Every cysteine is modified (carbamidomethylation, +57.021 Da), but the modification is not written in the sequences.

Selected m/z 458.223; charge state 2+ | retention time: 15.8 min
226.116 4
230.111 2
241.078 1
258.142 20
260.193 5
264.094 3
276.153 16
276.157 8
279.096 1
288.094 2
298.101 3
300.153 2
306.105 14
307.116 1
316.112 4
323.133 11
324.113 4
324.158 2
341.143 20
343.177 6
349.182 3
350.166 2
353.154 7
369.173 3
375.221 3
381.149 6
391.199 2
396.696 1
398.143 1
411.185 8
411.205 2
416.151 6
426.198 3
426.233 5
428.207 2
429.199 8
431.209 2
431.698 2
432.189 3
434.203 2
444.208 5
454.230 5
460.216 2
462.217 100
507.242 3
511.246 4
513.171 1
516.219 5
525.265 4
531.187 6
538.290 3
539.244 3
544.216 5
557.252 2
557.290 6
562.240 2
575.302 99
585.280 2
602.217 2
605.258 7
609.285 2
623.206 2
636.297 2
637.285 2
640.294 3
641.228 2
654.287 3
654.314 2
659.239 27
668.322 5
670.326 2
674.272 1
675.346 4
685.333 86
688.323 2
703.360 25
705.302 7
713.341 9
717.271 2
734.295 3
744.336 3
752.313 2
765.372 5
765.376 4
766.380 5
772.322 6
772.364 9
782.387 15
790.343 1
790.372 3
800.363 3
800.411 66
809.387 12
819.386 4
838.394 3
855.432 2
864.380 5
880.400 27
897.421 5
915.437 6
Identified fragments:
276.16	y2
462.22	y4
575.30	y5
703.36	y6
800.41	y7
341.14	b3
454.23	b4
511.25	b5
640.29	b6
258.14	y2-18
444.21	y4-18
557.29	y5-18
343.18	y6-18^2+
323.13	b3-18
324.11	b3-17
752.31	b7-17
426.23	a4
915.44	parent
226.12	internal PQ
298.10	internal GEE-18
300.15	internal IGE
316.11	internal GEE
429.20	internal IGEE
525.27	internal PQIGE
Rank 1: DPQIGEEK (prob. 99%)
Chemical formula: C38H62N10O16
Theoretical neutral mass: 914.4345 Da
Matched intensity: 50%
Backbone bonds with an ion: 6 of 7
From protein: Elongation factor Tu (tufA, Q99QM0)
Species: Caulobacter vibrioides
Observed mass: 914.431 Da
Order taken from the database: E7-K8

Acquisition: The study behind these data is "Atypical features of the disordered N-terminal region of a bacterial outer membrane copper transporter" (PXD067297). Derived from Caulobacter vibrioides NA1000. The sample: strain: NA1000; medium: PYE. Digestion: trypsin. Mass spectrometer: timsTOF Pro.